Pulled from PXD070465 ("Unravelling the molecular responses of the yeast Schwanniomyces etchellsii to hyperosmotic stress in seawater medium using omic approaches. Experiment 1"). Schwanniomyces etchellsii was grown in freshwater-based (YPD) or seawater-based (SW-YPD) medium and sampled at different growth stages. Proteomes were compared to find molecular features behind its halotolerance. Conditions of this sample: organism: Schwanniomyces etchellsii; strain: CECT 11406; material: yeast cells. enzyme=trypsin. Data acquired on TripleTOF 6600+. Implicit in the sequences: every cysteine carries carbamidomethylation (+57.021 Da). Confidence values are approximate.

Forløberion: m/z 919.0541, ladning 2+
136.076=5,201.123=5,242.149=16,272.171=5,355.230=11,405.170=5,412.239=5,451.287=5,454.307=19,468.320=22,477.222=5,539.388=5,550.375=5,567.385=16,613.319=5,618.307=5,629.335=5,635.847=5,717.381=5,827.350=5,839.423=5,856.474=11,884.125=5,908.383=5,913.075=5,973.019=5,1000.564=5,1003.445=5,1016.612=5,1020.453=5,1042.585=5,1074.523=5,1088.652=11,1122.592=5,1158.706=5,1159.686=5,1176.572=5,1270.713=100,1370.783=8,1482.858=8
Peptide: QIILVPFGLPGDIVTVR
P(correct): 90%
Alternatives: n/a
PTMs: none
Molecular formula: C87H145N21O22
Theoretical neutral mass: 1836.0873 Da
Mass error: +3.5 ppm
Share of listed intensity explained: 52%
Bonds covered: 5 of 16
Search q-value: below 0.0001
Residues the ladder does not order: Q1-I2, P6-L9, P10-R17
Explained peaks: {"y12+": 1270.713, "b4+": 468.320, "b2+": 242.149, "b5+": 567.385, "b3+": 355.230, "y8+": 856.474, "y14+": 1482.858, "internal VT": 201.123, "b4-NH3+": 451.287, "a5+": 539.388}